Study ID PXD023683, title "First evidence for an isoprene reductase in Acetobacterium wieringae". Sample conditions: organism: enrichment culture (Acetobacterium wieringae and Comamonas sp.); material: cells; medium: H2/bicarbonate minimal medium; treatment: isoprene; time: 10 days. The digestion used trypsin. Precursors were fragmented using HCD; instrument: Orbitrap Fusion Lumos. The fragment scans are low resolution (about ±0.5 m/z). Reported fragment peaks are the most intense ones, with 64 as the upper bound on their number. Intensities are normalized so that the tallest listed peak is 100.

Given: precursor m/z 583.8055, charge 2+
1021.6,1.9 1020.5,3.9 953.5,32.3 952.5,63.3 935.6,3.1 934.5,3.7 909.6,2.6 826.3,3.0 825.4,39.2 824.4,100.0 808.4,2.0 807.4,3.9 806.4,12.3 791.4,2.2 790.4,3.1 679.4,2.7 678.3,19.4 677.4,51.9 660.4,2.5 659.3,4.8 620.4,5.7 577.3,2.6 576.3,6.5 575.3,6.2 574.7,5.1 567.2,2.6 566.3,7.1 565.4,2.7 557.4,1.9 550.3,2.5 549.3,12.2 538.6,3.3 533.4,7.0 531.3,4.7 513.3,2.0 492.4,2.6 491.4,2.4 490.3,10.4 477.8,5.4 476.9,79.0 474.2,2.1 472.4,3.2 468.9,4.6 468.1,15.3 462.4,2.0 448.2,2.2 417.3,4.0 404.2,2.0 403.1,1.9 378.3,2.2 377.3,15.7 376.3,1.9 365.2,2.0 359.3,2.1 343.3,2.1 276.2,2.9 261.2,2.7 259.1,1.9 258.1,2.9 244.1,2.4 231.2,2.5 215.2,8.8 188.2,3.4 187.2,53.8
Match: TIKFGAGDTEK (almost certain)
Molecular formula: C51H83N13O18; Calculated monoisotopic mass: 1165.5979 Da; Precursor mass error: -1.2 ppm; Intensity explained: 82%; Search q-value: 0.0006; Observed mass: 1165.596 Da; Order not shown by the fragments: T1-I2
Peak labels:
  276.2 y2
  377.3 y3
  492.4 y4
  549.3 y5
  620.4 y6
  677.4 y7
  824.4 y8
  952.5 y9
  476.9 y9(2+)
  215.2 b2
  343.3 b3
  490.3 b4
  790.4 b8
  1020.5 b10
  359.3 y3-H2O
  474.2 y4-H2O
  531.3 y5-H2O
  659.3 y7-H2O
  806.4 y8-H2O
  934.5 y9-H2O
  472.4 b4-H2O
  187.2 a2
  462.4 a4
  378.3 y3+i
  491.4 b4+i
  550.3 y5+i
  678.3 y7+i
  825.4 y8+i
  953.5 y9+i
  1021.6 b10+i